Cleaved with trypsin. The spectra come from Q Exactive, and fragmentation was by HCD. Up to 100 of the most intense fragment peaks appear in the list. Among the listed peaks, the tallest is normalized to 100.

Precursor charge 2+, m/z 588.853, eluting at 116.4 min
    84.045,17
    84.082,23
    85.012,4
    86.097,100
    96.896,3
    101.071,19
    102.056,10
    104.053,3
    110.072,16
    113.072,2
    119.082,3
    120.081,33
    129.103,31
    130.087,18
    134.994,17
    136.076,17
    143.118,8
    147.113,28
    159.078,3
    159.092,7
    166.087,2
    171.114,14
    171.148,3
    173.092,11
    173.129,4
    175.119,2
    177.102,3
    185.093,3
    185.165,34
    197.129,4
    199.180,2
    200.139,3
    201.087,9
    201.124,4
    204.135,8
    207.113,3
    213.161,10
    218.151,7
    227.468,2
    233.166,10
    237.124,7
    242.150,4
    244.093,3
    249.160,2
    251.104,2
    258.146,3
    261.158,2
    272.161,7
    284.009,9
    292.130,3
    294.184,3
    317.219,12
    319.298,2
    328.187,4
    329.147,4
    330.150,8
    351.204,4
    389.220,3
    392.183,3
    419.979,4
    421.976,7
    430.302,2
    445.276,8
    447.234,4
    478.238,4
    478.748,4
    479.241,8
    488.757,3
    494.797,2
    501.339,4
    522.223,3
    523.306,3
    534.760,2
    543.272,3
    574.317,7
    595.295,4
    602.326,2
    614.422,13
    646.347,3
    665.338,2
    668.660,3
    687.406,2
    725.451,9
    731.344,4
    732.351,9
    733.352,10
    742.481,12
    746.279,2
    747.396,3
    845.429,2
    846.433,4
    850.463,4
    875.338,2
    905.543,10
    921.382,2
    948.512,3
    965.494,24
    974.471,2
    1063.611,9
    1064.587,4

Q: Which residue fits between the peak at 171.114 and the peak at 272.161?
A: The residue mass of threonine (T) is 101.048, which matches the gap of 101.047.

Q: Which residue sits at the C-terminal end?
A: Lysine, symbol K.

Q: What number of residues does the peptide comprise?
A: Its length is 11 residues.

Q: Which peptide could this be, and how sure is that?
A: IGTYQLAIVAK
Estimated confidence: high, 99%
Not ruled out: none close

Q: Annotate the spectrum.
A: 147.113 y1 | 218.151 y2 | 317.219 y3 | 430.302 y4 | 501.339 y5 | 614.422 y6 | 742.481 y7 | 905.543 y8 | 1063.611 y10 | 171.114 b2 | 272.161 b3 | 747.396 b7 | 129.103 y1-H2O | 130.087 y1-NH3 | 200.139 y2-H2O | 201.124 y2-NH3 | 725.451 y7-NH3 | 494.797 y9-H2O²⁺ | 523.306 y10-H2O²⁺ | 143.118 a2 | 84.045 Q-NH3 immonium | 84.082 K-NH3 immonium | 86.097 L/I immonium | 101.071 Q immonium | 136.076 Y immonium
Likely interfering peptide: LVDYLEGIQK [z=2] - 213.161 b2 | 328.187 b3 | 445.276 y4 | 574.317 y5 | 687.406 y6 | 850.463 y7 | 965.494 y8